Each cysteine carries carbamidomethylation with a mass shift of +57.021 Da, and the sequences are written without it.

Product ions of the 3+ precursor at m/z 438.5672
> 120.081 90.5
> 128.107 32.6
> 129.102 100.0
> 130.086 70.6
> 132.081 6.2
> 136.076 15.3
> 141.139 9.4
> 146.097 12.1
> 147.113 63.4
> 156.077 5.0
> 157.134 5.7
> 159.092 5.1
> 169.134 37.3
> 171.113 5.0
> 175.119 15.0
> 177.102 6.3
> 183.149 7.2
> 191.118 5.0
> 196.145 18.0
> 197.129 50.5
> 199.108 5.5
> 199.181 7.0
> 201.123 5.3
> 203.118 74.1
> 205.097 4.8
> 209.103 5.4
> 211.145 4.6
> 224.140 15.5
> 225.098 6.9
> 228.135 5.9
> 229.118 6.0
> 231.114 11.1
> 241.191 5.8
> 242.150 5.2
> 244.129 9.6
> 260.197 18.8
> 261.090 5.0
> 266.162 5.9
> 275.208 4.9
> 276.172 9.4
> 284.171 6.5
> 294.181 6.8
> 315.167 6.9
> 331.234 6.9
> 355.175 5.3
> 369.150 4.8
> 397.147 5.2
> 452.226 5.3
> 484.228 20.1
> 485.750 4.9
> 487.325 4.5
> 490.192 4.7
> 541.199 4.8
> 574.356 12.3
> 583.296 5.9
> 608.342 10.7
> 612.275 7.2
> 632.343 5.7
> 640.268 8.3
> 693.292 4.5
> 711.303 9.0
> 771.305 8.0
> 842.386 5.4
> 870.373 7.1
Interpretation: [Delta:H(2)C(2)]-IGFGSDHSGVALK (0.85)
Mods: an acetaldehyde adduct on the N-terminus
Precursor error: +1.7 ppm
Intensity explained: 51%
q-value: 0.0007
Source protein: Ribose 5-phosphate isomerase B (rpiB, Q73QU1)
Location: 3-15
Precursor neutral mass: 1312.680 Da
Residues whose order the peaks leave open: I1-G2, G4-H7, G9-V10
Peaks accounted for:
y1	147.11
y2	260.20
y3	331.23
y5	487.33
y6	574.36
y10^2+	485.75
b2	197.13
y1-H2O	129.10
y1-NH3	130.09
a2	169.13
int(GVA)	228.14
int(SGV)	244.13
int(SGVA)	315.17
int(GSDH)	397.15
immonium F	120.08

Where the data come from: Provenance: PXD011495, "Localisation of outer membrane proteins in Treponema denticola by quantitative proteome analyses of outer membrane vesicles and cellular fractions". Organism of origin: Treponema denticola ATCC 35405. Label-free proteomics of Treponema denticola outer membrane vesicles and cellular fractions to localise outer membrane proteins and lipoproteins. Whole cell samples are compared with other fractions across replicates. Proteins were proteolysed with trypsin. The spectra come from Q Exactive, and fragmentation was by HCD.